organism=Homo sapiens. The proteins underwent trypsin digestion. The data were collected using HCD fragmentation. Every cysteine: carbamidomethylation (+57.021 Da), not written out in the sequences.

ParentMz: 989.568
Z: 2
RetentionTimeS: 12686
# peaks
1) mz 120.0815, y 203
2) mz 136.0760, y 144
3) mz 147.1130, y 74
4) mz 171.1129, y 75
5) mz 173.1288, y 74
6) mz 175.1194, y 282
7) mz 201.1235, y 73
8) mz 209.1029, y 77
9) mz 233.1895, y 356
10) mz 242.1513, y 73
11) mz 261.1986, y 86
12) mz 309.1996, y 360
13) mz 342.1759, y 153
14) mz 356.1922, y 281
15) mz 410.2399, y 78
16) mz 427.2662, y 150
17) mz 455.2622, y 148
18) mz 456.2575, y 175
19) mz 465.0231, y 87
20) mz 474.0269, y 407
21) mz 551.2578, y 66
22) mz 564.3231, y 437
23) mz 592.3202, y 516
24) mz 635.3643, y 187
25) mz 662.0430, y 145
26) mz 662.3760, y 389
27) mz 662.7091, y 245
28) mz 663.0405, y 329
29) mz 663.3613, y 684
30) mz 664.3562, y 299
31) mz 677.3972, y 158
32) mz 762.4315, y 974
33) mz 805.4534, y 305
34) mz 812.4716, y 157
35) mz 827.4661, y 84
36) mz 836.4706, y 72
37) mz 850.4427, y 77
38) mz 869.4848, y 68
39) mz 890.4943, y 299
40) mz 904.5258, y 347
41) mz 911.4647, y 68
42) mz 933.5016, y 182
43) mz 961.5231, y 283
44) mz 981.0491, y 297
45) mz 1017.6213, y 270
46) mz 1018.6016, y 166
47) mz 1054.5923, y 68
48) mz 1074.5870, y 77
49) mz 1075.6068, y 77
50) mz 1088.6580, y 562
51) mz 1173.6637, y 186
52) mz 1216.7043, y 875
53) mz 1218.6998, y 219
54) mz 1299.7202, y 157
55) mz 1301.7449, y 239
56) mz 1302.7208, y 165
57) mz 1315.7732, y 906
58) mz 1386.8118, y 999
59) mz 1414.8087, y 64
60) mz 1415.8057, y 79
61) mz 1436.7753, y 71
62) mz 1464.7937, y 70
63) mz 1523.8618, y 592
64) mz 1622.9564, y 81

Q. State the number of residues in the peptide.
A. Length: 18 residues.

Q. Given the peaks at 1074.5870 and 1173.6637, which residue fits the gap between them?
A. The observed gap, 99.0767, agrees with the residue mass of valine (V), 99.0684.

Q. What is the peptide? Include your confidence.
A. IGGQVHAVQALVQLFLER - almost certain, 99%

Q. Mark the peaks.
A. 175.1194 [y1], 564.3231 [y4], 677.3972 [y5], 805.4534 [y6], 904.5258 [y7], 1017.6213 [y8], 1088.6580 [y9], 1216.7043 [y10], 1315.7732 [y11], 1386.8118 [y12], 1523.8618 [y13], 1622.9564 [y14], 171.1129 [b2], 356.1922 [b4], 455.2622 [b5], 592.3202 [b6], 663.3613 [b7], 762.4315 [b8], 890.4943 [b9], 961.5231 [b10], 1074.5870 [b11], 1173.6637 [b12], 1301.7449 [b13], 1414.8087 [b14], 427.2662 [a5], 635.3643 [a7], 981.0491 [precursor-17(2+)], 209.1029 [HA internal], 242.1513 [QL internal], 342.1759 [GGQV internal], 120.0815 [imm(F)], 1415.8057 [b14 iso1]